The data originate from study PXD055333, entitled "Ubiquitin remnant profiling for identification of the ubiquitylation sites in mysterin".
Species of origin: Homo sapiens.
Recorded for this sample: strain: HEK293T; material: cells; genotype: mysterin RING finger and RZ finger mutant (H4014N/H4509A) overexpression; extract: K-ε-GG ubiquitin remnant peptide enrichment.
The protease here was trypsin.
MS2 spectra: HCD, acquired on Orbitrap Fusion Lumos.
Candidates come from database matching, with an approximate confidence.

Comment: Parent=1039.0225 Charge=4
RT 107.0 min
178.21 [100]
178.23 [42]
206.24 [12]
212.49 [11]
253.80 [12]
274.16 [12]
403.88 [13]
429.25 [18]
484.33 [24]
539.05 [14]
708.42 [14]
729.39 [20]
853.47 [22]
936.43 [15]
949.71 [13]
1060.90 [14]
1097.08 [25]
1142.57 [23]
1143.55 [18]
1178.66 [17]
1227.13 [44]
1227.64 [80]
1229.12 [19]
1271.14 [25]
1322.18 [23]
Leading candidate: NSVK(+114.04)SVPVSAGGEGETSPYSLEASPLGQLMNMLSHPVIR
Match probability: 60%
Fragment assignments: [(429.25, "internal SVK(+114.04)"), (484.33, "y4"), (708.42, "y6"), (729.39, "b6"), (853.47, "y15++"), (1097.08, "y20++"), (1227.13, "y22++")]